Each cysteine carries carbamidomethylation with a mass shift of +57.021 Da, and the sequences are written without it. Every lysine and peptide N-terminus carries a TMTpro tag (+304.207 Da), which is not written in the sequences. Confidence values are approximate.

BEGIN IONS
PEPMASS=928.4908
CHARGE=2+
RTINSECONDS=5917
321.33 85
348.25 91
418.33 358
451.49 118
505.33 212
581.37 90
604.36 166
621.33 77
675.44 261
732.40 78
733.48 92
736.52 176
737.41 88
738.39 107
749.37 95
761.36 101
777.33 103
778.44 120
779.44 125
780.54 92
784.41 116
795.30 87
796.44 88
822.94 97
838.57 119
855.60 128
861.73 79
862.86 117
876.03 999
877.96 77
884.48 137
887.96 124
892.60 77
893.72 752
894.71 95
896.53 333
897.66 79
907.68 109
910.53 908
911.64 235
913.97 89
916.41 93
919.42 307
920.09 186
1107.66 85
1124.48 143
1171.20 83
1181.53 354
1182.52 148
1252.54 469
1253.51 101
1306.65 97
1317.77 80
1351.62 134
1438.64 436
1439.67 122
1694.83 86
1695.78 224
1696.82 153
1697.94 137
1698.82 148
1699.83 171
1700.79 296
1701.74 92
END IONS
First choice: ISVAGGGGGFGAAGGFGGR, probability 0.99
Mods: only the fixed ones
Formula: C75[13C]7H127N23[15N]2O24
Mass error: +0.5 ppm
Explained intensity: 35%
Bonds covered: 9 of 18
Source protein: Keratin, type II cytoskeletal 2 epidermal (KRT2, P35908)
Organism: Homo sapiens
Neutral mass: 1854.967 Da
Cleavage: one end was not made by the enzyme
Residues whose order the peaks leave open: G11-A12, G14-R19
Assigned peaks: {"b1": 418.33, "b2": 505.33, "b3": 604.36, "y7": 621.33, "b4": 675.44, "b5": 732.40, "y9": 749.37, "y10": 896.53, "y10 iso1": 897.66, "prec-H2O++": 919.42, "b10": 1107.66, "y14": 1124.48, "y15": 1181.53, "y15 iso1": 1182.52, "y16": 1252.54, "y16 iso1": 1253.51, "b13": 1306.65, "y17": 1351.62, "y18": 1438.64, "y18 iso1": 1439.67}

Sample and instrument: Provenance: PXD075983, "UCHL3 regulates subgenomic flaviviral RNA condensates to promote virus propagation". Organism(s): Homo sapiens. The sample: strain: HEK293; material: streptavidin pulldown of cell lysate; extract: biotinylated proteins (BASU proximity labelling, streptavidin enrichment); mixed conditions: ZIKV sfRNA-BoxB or control RNA motif, Zika virus or mock infection. Cleaved with trypsin. Which instrument and fragmentation? Q Exactive HF and CID. Low-resolution MS/MS; allow 0.5 m/z on fragment masses.